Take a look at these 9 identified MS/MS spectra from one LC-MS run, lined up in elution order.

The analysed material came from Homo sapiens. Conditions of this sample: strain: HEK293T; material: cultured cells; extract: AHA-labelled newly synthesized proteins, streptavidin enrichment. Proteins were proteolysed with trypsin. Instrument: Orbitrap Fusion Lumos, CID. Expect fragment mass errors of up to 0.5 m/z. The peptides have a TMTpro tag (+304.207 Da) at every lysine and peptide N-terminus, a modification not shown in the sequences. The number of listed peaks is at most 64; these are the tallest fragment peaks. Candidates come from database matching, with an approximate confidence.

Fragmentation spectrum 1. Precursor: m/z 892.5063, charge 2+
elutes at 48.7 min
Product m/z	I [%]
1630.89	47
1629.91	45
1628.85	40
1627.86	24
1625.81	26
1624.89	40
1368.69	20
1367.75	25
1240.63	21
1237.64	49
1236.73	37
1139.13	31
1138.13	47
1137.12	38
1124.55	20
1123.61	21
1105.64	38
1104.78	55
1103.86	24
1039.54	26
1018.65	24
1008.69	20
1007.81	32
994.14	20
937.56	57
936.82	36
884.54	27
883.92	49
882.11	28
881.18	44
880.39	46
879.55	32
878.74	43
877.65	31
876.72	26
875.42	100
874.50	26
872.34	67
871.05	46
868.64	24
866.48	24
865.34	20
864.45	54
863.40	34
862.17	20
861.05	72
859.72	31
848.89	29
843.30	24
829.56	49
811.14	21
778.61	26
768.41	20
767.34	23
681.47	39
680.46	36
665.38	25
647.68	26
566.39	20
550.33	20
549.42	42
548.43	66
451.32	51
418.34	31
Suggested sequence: LEFGEENLPK - 90%
Theoretical neutral mass: 1783.0013 Da | Cleavages seen: 6 of 9 | Residues whose order the peaks leave open: F3-E5, E6-N7
Peak labels: 418.34: b1; 451.32: y1; 548.43: y2; 880.39: b5; 883.92: precursor-H2O^2+; 1123.61: b7; 1236.73: b8; 1237.64: y8

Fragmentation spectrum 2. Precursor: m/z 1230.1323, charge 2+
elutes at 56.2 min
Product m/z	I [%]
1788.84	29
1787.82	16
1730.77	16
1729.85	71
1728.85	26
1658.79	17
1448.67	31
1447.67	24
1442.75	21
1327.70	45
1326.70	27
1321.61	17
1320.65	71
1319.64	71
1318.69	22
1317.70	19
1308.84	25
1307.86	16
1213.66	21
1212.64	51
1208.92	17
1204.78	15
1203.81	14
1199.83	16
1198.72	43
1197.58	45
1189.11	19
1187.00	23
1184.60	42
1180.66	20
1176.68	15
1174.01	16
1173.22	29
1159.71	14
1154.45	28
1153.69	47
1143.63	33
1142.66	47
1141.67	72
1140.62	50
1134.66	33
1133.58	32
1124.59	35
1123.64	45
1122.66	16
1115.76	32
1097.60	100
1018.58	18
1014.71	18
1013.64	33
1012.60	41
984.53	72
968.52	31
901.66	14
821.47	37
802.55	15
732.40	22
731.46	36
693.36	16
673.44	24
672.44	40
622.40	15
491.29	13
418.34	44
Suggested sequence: LPTDASEDADQPAGDSAILLR - 90%
Theoretical neutral mass: 2458.2512 Da | Cleavages seen: 9 of 20 | Residues whose order the peaks leave open: P2-D4, S6-E7, P12-D15, S16-R21
Peak labels: 418.34: b1; 672.44: y6; 731.46: b4; 802.55: b5; 1012.60: y10; 1013.64: y10 iso1; 1018.58: b7; 1122.66: y11-H2O; 1133.58: b8; 1140.62: y11; 1176.68: a9; 1204.78: b9; 1319.64: b10; 1320.65: b10 iso1; 1326.70: y13; 1447.67: b11; 1728.85: y17; 1787.82: b15

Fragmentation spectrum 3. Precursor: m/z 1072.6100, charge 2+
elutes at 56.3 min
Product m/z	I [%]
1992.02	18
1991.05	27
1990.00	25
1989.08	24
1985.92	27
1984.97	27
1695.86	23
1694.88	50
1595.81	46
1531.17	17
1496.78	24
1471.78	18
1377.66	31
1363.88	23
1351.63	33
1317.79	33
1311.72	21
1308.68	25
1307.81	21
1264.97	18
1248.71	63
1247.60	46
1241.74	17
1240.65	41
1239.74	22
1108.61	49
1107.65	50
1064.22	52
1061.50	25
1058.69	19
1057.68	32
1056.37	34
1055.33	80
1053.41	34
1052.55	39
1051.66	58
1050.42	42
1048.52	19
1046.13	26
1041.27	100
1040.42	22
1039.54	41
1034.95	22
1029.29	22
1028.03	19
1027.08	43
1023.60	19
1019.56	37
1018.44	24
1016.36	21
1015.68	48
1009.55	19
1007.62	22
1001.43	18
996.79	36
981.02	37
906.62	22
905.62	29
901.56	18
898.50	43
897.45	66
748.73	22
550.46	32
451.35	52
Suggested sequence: GTATFDGTAIANAVVK - 90%
Theoretical neutral mass: 2143.2134 Da | Cleavages seen: 6 of 15 | Residues whose order the peaks leave open: G1-D6, G7-T8, A11-V14
Peak labels: 451.35: y1; 550.46: y2; 897.45: b6; 898.50: b6 iso1; 905.62: y6; 906.62: y6 iso1; 1001.43: y7-NH3; 1018.44: y7; 1055.33: b8; 1056.37: b8 iso1; 1239.74: b10; 1247.60: y10

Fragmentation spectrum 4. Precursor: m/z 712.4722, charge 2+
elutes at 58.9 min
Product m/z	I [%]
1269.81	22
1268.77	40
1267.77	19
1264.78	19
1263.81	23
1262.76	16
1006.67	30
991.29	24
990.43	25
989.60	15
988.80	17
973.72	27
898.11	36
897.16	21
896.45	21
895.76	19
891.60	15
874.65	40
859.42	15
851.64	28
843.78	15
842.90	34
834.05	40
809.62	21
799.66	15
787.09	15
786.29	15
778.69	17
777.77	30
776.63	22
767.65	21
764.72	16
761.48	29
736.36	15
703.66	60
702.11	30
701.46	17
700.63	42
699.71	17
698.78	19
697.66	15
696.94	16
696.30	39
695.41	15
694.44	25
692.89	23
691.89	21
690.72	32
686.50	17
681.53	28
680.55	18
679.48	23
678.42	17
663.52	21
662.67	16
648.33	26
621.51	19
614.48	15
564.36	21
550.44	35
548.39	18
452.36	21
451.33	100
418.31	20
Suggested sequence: LTELLVK - 98%
Theoretical neutral mass: 1422.9307 Da | Cleavages seen: 5 of 6 | Residues whose order the peaks leave open: T2-E3
Peak labels: 418.31: b1; 451.33: y1; 452.36: y1 iso1; 550.44: y2; 648.33: b3; 663.52: y3; 703.66: precursor-H2O^2+; 761.48: b4; 776.63: y4; 874.65: b5; 973.72: b6; 1006.67: y6

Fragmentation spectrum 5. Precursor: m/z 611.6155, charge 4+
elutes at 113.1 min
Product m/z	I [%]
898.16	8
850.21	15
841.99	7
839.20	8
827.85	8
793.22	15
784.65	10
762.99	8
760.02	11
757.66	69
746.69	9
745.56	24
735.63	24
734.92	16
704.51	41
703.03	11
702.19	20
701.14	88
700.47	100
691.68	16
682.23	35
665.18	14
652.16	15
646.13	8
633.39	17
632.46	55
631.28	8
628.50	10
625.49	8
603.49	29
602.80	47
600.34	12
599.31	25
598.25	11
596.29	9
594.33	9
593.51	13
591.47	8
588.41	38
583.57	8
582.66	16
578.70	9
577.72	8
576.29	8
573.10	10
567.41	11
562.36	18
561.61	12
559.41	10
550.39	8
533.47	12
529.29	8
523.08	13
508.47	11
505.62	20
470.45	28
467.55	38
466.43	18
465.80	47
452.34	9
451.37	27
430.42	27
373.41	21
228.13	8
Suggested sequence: DIVINANPASPPLSLLVLHR - 85%; alternatively other - 15%
Theoretical neutral mass: 2442.4283 Da | Cleavages seen: 8 of 19 | Residues whose order the peaks leave open: D1-I2, A9-S10, P11-R20
Peak labels: 467.55: y13^3+; 529.29: y15^3+; 533.47: b2; 573.10: y10^2+; 632.46: b3; 633.39: b3 iso1; 652.16: y12^2+; 700.47: y13^2+; 745.56: b4; 746.69: b4 iso1; 757.66: y14^2+; 793.22: y15^2+; 850.21: y16^2+

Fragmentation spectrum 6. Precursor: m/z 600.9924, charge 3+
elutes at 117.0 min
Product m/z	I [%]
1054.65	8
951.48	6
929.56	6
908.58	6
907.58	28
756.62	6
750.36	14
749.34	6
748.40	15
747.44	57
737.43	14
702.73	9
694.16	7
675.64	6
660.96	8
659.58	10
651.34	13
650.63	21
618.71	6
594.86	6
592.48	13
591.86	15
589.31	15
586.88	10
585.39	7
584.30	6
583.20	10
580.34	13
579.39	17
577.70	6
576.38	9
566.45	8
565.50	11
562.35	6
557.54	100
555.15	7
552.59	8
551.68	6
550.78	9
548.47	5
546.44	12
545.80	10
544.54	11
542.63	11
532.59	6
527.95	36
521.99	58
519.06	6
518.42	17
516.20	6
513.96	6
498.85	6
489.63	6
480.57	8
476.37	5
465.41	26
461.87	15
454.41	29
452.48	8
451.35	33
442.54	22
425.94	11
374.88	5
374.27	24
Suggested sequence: FDGLLGFPGGFVDR - 99%
Theoretical neutral mass: 1799.9531 Da | Cleavages seen: 7 of 13 | Residues whose order the peaks leave open: D2-G3, P8-V12, D13-R14
Peak labels: 374.27: y7^2+; 476.37: y9^2+; 527.95: b7^2+; 576.38: b8^2+ or y5-NH3; 589.31: y11^2+; 675.64: y13^2+; 737.43: b4; 747.44: y7; 748.40: y7 iso1; 756.62: b12^2+; 907.58: b6; 908.58: b6 iso1; 951.48: y9; 1054.65: b7

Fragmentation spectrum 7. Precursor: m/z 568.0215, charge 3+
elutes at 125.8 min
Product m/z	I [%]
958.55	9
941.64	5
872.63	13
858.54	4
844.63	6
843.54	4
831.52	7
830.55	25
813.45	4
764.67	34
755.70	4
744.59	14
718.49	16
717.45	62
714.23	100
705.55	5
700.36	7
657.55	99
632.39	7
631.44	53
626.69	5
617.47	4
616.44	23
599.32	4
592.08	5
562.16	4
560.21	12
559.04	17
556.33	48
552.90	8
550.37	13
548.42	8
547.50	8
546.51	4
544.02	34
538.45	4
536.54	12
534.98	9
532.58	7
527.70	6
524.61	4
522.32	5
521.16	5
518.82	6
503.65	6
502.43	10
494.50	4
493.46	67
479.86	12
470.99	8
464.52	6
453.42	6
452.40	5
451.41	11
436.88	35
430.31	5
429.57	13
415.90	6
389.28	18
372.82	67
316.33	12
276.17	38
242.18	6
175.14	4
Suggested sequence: AALALQITNLLTR - 99%
Theoretical neutral mass: 1701.0473 Da | Cleavages seen: 9 of 12 | Residues whose order the peaks leave open: A1-A4
Peak labels: 175.14: y1; 276.17: y2; 316.33: b4^2+; 372.82: b5^2+; 389.28: y3; 415.90: y7^2+; 436.88: b6^2+; 470.99: y8-H2O^2+; 479.86: y8^2+; 493.46: b7^2+; 502.43: y4; 534.98: b8-H2O^2+; 536.54: y9^2+; 544.02: b8^2+; 616.44: y5; 617.47: y5 iso1; 631.44: b4; 632.39: b4 iso1; 657.55: b10^2+; 714.23: b11^2+; 717.45: y6; 718.49: y6 iso1; 744.59: b5; 764.67: b12^2+; 830.55: y7; 831.52: y7 iso1; 872.63: b6; 958.55: y8

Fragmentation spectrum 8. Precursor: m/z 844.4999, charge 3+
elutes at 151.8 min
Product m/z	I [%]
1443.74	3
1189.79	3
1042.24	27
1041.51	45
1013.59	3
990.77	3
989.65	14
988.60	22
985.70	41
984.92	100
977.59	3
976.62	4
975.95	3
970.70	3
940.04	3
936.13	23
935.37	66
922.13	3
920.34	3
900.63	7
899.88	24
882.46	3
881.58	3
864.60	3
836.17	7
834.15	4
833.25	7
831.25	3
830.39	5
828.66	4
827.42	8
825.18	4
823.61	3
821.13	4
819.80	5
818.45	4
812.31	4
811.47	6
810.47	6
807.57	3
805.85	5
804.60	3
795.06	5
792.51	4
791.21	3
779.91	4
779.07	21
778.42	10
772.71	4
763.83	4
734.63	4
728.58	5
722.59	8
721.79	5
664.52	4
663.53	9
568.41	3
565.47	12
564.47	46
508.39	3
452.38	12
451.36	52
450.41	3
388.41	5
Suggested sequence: EVLGDAVPDEILIEAVLK - 90%
Theoretical neutral mass: 2530.4755 Da | Cleavages seen: 7 of 17 | Residues whose order the peaks leave open: E1-D5, A6-V7, P8-L12, I13-E14
Peak labels: 451.36: y1; 452.38: y1 iso1; 564.47: y2; 565.47: y2 iso1; 663.53: y3; 664.52: y3 iso1; 734.63: y4; 772.71: y11^2+; 778.42: b12^2+; 818.45: b5; 899.88: b14^2+; 935.37: b15^2+; 976.62: y6; 984.92: b16^2+; 988.60: b7; 989.65: b7 iso1; 1041.51: b17^2+

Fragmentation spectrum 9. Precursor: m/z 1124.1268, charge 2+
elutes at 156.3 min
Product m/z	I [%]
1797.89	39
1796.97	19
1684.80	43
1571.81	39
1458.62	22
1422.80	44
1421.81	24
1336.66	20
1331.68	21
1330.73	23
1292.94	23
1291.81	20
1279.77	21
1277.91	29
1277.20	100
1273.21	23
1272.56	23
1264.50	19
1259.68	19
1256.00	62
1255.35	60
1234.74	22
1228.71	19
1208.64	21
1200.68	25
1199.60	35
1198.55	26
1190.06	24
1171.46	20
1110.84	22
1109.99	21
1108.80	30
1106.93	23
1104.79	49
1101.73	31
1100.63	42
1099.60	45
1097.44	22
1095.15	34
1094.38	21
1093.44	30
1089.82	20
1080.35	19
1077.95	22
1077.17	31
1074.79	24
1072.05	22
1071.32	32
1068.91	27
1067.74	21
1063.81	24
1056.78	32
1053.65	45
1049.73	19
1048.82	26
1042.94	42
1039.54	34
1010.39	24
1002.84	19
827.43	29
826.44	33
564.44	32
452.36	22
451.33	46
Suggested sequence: FMQDASDVMQLLLK - 90%
Theoretical neutral mass: 2246.2300 Da | Cleavages seen: 5 of 13 | Residues whose order the peaks leave open: F1-D4, A5-D7, M9-L12
Peak labels: 451.33: y1; 564.44: y2; 826.44: b4; 1099.60: b7; 1198.55: b8; 1421.81: y10; 1796.97: b13